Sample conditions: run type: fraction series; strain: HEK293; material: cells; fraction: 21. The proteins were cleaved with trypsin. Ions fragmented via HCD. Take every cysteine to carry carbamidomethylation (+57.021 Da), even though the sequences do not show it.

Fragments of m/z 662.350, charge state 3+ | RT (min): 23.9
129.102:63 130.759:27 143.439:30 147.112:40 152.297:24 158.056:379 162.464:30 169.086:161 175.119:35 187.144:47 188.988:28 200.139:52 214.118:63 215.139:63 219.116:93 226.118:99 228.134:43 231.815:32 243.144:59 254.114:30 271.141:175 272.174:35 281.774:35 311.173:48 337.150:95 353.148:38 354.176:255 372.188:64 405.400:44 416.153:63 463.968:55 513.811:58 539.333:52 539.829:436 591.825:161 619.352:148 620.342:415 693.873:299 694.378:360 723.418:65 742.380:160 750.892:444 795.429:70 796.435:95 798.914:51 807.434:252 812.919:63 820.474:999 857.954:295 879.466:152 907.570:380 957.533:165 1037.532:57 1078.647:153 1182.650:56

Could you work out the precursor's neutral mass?
1984.028 Da, found by subtracting 1.00728 from the m/z and multiplying the difference by 3.

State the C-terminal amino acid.
Arginine, written R.

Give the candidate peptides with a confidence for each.
[+43.0058]-NITLNFGPQHPAAHGVLR
Estimated probability: 99%

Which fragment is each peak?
{"y8": 820.474, "y14^2": 750.892, "y12^2": 620.342, "b1": 158.056, "y13^2+i": 694.378, "y13^2": 693.873, "y16^2": 857.954, "b3-H2O": 354.176, "y15^2": 807.434, "b2": 271.141, "y9": 957.533, "y11^2": 591.825, "y14-NH3^2": 742.380, "int PQ": 226.118, "y7": 723.418, "b3": 372.188, "int IT": 215.139, "a2": 243.144, "y11": 1182.650, "int LN-CO": 200.139, "y15-NH3^2": 798.914, "int IT-CO": 187.144, "int LN": 228.134, "y1": 175.119, "b2-NH3": 254.114}

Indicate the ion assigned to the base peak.
The m/z 820.474 peak is y8, meaning the last 8 residues (PAAHGVLR), charge 1+.